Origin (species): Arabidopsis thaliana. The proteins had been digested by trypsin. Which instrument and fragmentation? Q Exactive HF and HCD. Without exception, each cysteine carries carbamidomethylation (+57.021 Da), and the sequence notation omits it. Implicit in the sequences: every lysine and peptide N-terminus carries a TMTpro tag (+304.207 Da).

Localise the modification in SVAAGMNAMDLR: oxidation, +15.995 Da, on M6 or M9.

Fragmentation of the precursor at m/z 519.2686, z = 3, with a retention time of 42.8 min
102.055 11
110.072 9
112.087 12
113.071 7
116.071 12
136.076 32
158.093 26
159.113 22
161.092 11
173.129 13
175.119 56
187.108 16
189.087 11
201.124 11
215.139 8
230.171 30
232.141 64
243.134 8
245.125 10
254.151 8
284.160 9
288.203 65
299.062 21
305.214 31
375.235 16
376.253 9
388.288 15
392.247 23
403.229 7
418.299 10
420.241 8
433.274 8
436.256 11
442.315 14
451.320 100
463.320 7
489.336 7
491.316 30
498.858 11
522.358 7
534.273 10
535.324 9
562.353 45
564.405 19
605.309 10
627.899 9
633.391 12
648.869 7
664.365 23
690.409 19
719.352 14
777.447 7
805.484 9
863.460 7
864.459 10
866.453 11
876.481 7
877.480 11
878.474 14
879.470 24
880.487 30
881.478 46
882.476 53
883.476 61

y4 at 534.273, y5 at 605.309 and y6 at 719.352 will fit M6 but will not fit M9. The modification is located at M6, i.e. SVAAGM[Oxidation]NAMDLR.

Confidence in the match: 0.99
Marked peaks: 288.203 (y2), 175.119 (y1), 562.353 (b3), 305.214 (cleaved tag), 491.316 (b2), 158.093 (y1-NH3), 392.247 (b1), 690.409 (b5), 719.352 (y6), 633.391 (b4), 112.087 (imm. R-NH3), 605.309 (y5), 534.273 (y4), 403.229 (y3), 463.320 (a2)